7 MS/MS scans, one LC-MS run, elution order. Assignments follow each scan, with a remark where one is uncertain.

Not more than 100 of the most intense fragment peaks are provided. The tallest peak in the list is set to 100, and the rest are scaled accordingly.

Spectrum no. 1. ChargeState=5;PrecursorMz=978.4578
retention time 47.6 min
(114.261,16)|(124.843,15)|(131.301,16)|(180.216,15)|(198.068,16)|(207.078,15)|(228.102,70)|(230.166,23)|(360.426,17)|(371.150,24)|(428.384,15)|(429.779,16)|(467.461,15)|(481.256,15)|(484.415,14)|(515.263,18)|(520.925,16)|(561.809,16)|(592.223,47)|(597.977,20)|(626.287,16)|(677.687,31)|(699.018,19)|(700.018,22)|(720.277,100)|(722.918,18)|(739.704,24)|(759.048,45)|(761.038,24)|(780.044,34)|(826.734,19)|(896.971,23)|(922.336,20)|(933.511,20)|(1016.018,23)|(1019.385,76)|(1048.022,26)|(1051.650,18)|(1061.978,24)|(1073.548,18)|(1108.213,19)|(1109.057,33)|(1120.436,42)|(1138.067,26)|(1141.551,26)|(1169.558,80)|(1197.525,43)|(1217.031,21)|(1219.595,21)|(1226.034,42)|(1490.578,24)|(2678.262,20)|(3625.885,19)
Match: (+229.16)-REFM(+15.99)PK(+229.16)PVNMSSTDAN(+0.98)GVGPSSSSK(+229.16)TPGTDTPSDQPC(+57.02)C(+57.02)R isolated at M+1 (confidence 0.55) / (+229.16)-REFM(+15.99)PK(+229.16)PVN(+0.98)MSSTDAN(+0.98)GVGPSSSSK(+229.16)TPGTDTPSDQPC(+57.02)C(+57.02)R (confidence 0.15) / (+229.16)-REFMPK(+229.16)PVN(+0.98)M(+15.99)SSTDAN(+0.98)GVGPSSSSK(+229.16)TPGTDTPSDQPC(+57.02)C(+57.02)R (confidence 0.10) / (+229.16)-REFM(+15.99)PK(+229.16)PVN(+0.98)MSSTDANGVGPSSSSK(+229.16)TPGTDTPSDQPC(+57.02)C(+57.02)R isolated at M+1 (confidence 0.05) / anything else (confidence 0.15)
Measured neutral mass: 4887.253 Da (M+1 peak)
Assigned peaks, assuming the first:
mz,ion
230.166,tag ion
371.150,int PGTD
592.223,y4+
597.977,b11+++
699.018,b14+++
720.277,y5+
761.038,b16+++
780.044,b17+++
922.336,y7+
1019.385,y8+
1048.022,b14++
1061.978,y17++
1120.436,y9+
1169.558,b17++
1197.525,y20++
1217.031,y21-H2O++
1226.034,y21++
1490.578,y13+
2678.262,b21+

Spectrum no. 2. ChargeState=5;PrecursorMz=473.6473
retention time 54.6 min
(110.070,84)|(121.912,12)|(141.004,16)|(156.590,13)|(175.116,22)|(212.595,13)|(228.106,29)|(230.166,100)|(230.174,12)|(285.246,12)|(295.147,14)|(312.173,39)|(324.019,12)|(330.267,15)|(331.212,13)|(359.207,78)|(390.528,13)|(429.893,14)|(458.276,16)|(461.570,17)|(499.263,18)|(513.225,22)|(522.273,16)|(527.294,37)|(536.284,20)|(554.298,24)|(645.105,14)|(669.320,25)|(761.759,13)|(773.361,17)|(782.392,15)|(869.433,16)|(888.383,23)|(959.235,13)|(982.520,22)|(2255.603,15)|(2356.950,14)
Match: (+229.16)-EVS(-18.01)MDDHK(+229.16)LSLDELHR (confidence 0.50) / (+229.16)-EVSMD(-18.01)DHK(+229.16)LSLDELHR (confidence 0.30) / (+229.16)-EVSMDD(-18.01)HK(+229.16)LSLDELHR (confidence 0.10)
Positional isomers that this scan does not fully resolve.
Measured neutral mass: 2363.200 Da
Assigned peaks, assuming the first:
mz,ion
110.070,H immonium
156.590,y2++
175.116,y1+
230.166,tag ion
295.147,y2-NH3+
312.173,y2+
331.212,a1+
359.207,b1+
458.276,b2+
461.570,b8+++
499.263,b9+++
513.225,b7++
527.294,b3+
536.284,y4-H2O+
554.298,y4+
669.320,y5+
773.361,b5+
869.433,y7+
888.383,b6+
982.520,y8+

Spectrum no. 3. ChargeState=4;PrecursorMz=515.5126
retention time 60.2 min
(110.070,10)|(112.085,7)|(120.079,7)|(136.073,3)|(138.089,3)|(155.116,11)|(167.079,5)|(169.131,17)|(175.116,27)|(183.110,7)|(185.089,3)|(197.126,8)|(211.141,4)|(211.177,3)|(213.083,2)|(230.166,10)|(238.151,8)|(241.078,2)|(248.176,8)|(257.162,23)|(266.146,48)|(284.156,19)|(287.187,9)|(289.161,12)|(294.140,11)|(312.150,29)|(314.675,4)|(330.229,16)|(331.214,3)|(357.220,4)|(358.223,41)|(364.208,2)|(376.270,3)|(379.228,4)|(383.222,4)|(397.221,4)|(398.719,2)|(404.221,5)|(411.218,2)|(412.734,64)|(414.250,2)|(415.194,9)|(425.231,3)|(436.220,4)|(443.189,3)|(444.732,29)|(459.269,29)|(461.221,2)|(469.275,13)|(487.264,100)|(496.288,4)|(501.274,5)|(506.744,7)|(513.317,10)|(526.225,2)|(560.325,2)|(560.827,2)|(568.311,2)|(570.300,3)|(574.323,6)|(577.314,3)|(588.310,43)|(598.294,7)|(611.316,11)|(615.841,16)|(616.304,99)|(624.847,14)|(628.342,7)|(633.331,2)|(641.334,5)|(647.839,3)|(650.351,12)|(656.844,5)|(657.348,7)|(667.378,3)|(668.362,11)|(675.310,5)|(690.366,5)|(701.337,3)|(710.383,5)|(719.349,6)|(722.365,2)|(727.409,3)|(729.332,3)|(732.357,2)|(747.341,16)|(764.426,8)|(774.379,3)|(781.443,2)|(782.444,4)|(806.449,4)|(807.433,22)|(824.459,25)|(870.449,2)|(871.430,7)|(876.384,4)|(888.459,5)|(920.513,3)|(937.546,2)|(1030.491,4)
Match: (+229.16)-GAEEMET(-18.01)VIPVDVM(+15.99)RR (confidence 0.85) / anything else (confidence 0.15)
Measured neutral mass: 2058.021 Da; Stretches of unproven order: T7-V8, P10-D12, V13-M14
Assigned peaks:
mz,ion
112.085,R-NH3 immonium
155.116,int T(-18.01)V-CO
169.131,int PV-CO
175.116,y1+
183.110,int T(-18.01)V
185.089,int ET(-18.01)-CO
197.126,int PV
211.141,int IP
213.083,int ET(-18.01)
230.166,tag ion
257.162,y4-CH4SO++
287.187,b1+
289.161,y4++
294.140,int ET(-18.01)V-H2O
312.150,int ET(-18.01)V
330.229,a2+
331.214,y2+
358.223,b2+
411.218,int PVDV
412.734,y7-CH4SO++
414.250,y3-CH4SO+
425.231,int ET(-18.01)VI
436.220,y7-NH3++
443.189,int MET(-18.01)V
444.732,y7++
459.269,a3+
461.221,y3-NH3+
469.275,y8-CH4SO++
487.264,b3+
501.274,y8++
513.317,y4-CH4SO+
577.314,y4+
588.310,a4+
598.294,b4-H2O+
616.304,b4+
624.847,y11-CH4SO++
628.342,y5-CH4SO+
647.839,y11-H2O++
656.844,y11++
657.348,y11++ 13C
675.310,y5-NH3+
690.366,y12-CH4SO++
719.349,a5+
722.365,y12++
727.409,y6-CH4SO+
729.332,b5-H2O+
747.341,b5+
774.379,y6-NH3+
824.459,y7-CH4SO+
870.449,y7-H2O+
871.430,y7-NH3+
876.384,b6+
888.459,y7+
937.546,y8-CH4SO+

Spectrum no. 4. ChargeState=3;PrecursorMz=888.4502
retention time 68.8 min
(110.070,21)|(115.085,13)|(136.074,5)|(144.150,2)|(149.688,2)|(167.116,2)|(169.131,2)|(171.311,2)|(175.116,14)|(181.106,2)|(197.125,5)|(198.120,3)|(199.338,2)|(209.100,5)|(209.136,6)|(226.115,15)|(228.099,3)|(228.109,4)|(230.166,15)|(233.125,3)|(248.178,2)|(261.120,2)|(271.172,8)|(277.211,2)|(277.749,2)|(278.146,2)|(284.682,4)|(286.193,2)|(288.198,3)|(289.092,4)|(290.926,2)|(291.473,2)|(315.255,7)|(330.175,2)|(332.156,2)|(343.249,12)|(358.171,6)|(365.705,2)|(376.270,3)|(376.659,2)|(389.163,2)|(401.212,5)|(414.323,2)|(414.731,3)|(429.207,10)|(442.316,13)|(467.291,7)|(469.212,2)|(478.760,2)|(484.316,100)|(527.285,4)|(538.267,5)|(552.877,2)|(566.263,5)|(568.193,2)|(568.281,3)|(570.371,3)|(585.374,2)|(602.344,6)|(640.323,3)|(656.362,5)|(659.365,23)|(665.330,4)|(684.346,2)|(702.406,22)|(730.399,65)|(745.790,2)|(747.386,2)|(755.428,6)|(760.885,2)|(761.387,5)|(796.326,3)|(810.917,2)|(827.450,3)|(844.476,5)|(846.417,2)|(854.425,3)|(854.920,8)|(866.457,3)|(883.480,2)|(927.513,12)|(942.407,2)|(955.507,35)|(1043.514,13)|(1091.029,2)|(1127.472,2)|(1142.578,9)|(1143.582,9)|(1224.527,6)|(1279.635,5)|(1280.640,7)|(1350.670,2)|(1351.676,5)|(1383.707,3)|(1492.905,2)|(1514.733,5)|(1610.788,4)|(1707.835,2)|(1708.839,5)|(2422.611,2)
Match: (+229.16)-LVC(+57.02)GAPQPPYAHVC(+57.02)QVGDPVLR isolated at M+1 (confidence 0.99)
Measured neutral mass: 2662.329 Da (M+1 peak); Stretches of unproven order: P9-Y10, G17-D18, P19-V20
Assigned peaks:
mz,ion
110.070,H immonium
136.074,Y immonium
169.131,int PV-CO
175.116,y1+
181.106,int AH-CO
197.125,int PV
198.120,int PQ-CO
209.100,int AH
226.115,int PQ
230.166,tag ion
233.125,int PY-CO
261.120,int PY
271.172,y2-NH3+
288.198,y2+
289.092,int C(+57.02)Q
315.255,a1+
332.156,int PYA
343.249,b1+
358.171,int PPY
414.323,a2+
429.207,int PPYA
442.316,b2+
467.291,y4-NH3+
469.212,int PYAH
484.316,y4+
566.263,int PPYAH
568.281,int PYAHV
602.344,b3+
640.323,y11++
656.362,y6+
659.365,b4+
665.330,int PPYAHV
702.406,a5+
730.399,b5+
755.428,y7+
760.885,b12++
761.387,b12++ 13C
827.450,b6+
854.425,y15++
854.920,y15++ 13C
866.457,y8-NH3+
883.480,y8+
927.513,a7+
955.507,b7+
1043.514,y9+
1142.578,y10+
1143.582,y10+ 13C
1279.635,y11+
1280.640,y11+ 13C
1350.670,y12+
1351.676,y12+ 13C
1383.707,b11+
1610.788,y14+
1707.835,y15+
1708.839,y15+ 13C

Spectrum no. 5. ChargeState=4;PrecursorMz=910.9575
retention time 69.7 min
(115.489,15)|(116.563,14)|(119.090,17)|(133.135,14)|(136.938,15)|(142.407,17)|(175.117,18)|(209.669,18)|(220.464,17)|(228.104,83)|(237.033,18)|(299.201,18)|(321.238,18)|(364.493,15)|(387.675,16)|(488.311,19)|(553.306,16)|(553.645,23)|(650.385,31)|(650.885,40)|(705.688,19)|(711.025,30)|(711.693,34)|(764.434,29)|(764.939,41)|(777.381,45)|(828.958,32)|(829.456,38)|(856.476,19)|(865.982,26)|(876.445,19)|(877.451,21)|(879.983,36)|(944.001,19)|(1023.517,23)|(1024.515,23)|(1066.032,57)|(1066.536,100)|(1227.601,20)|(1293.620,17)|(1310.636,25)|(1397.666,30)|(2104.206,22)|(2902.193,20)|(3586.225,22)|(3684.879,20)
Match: (+229.16)-RK(+229.16)AETPASVEETEEDLSGTQ(+0.98)FVC(+57.02)ETVIR (confidence 0.50) / (+229.16)-RK(+229.16)AETPASVEETEEDLSGTQFVC(+57.02)ETVIR isolated at M+1 (confidence 0.40)
Either deamidation, or the instrument picked a heavier isotope.
Measured neutral mass: 3639.801 Da
Assigned peaks, assuming the first:
mz,ion
175.117,y1+
488.311,y4+
650.385,b8++
650.885,b8++ 13C
711.025,b15+++
764.434,b10++
764.939,b10++ 13C
777.381,y6+
828.958,b11++
829.456,b11++ 13C
876.445,y7+
877.451,y7+ 13C
944.001,b13++
1023.517,y8+
1024.515,y8+ 13C
1066.032,b15++
1066.536,b15++ 13C
1310.636,y11+
1397.666,y12+

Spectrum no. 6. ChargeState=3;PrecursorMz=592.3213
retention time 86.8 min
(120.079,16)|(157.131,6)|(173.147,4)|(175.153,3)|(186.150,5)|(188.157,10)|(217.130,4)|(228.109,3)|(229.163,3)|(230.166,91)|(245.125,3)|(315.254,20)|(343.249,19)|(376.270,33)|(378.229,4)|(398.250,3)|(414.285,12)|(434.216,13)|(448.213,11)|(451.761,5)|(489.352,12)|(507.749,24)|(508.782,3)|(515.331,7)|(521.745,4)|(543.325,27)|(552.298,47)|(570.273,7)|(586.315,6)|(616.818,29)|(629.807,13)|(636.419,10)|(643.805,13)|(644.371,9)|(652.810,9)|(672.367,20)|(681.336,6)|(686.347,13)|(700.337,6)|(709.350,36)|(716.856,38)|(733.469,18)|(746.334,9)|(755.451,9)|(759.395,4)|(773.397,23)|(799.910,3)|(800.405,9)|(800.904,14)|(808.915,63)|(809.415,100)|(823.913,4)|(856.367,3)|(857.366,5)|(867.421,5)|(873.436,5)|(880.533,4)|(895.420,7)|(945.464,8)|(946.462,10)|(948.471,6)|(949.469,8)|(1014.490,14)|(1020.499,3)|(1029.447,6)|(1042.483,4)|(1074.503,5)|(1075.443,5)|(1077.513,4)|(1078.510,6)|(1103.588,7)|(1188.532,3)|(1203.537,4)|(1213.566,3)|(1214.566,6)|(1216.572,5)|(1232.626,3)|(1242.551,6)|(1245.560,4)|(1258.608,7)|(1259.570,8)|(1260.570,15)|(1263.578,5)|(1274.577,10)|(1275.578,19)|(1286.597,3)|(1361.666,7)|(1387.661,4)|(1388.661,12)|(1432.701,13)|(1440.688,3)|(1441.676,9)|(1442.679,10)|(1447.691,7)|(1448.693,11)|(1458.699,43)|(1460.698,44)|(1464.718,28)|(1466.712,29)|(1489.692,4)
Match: no peptide assigned
Measured neutral mass: 1773.942 Da

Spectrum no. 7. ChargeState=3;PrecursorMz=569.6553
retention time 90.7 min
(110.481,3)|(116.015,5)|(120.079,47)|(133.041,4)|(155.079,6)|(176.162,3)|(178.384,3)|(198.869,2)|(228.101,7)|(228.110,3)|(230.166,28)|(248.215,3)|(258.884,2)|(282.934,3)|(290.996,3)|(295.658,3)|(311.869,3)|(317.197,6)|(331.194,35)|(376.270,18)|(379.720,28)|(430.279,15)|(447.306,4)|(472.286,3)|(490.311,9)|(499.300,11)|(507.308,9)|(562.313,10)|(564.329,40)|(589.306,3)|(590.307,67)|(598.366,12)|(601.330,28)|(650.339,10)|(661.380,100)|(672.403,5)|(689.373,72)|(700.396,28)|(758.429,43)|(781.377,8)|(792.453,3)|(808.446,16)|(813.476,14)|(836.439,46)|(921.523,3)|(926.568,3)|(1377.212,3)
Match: (+229.16)-SLC(+57.02)VFIPPGMK(+229.16) (confidence 0.99)
Measured neutral mass: 1705.944 Da; Stretches of unproven order: none
Assigned peaks:
mz,ion
120.079,F immonium
133.041,C(cam) immonium
155.079,int PG
230.166,tag ion
317.197,b1+
331.194,y4++
376.270,y1+
379.720,y5++
430.279,b2+
507.308,y2+
562.313,a3+
564.329,y3+
590.307,b3+
661.380,y4+
689.373,b4+
758.429,y5+
808.446,a5+
836.439,b5+

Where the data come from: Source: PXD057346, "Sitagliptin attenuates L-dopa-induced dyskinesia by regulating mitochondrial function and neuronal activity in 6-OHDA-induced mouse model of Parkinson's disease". The sample was sourced from Mus musculus. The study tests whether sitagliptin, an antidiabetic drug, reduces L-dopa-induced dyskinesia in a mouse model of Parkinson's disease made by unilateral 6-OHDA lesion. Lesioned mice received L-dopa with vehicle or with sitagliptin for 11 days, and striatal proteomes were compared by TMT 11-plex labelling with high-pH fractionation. Recorded for this sample: run type: fraction series; material: striatum; mixed conditions: vehicle + L-dopa and sitagliptin + L-dopa; fraction: fraction 07. Proteins were subjected to digestion with trypsin. These are HCD spectra acquired on Orbitrap Exploris 240.